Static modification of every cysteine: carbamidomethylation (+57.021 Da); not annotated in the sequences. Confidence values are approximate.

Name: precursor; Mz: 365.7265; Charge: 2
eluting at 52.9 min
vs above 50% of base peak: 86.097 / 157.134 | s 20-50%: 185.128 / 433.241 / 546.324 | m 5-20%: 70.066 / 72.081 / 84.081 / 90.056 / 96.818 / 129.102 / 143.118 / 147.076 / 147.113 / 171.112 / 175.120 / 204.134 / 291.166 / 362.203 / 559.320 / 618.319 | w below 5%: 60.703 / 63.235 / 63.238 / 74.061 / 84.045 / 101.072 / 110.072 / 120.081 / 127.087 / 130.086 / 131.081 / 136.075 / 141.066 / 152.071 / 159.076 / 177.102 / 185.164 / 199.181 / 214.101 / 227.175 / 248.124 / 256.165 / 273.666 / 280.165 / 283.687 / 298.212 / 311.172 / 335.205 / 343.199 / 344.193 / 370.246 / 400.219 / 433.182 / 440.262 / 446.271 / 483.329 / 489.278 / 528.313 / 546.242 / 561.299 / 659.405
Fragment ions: Imm-K-NH3 84.081, Imm-L/I 86.097, y1-H2O 129.102, y1-NH3 130.086, int. AS-CO 131.081, int. AS-H2O 141.066, y1 147.113, a2 157.134, int. AS 159.076, b2 185.128, int. LL-CO 199.181, y2 204.134, int. LL 227.175, int. LAA 256.165, y6++ 273.666, y3 291.166, b3 298.212, int. LAAS 343.199, y4-H2O 344.193, y4 362.203, y5 433.241, y6-H2O 528.313, y6 546.324, y7 659.405
What it could be:
1. ALLAASGK, probability 99%
Modified residues: none | Theoretical neutral mass: 729.4385 Da | Precursor mass error: -0.1 ppm | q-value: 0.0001 | Stretches of unproven order: none

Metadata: The sample: organism: Synechococcus; treatment: uninfected. The protein sample was treated with trypsin for digestion. These are HCD spectra acquired on Q Exactive.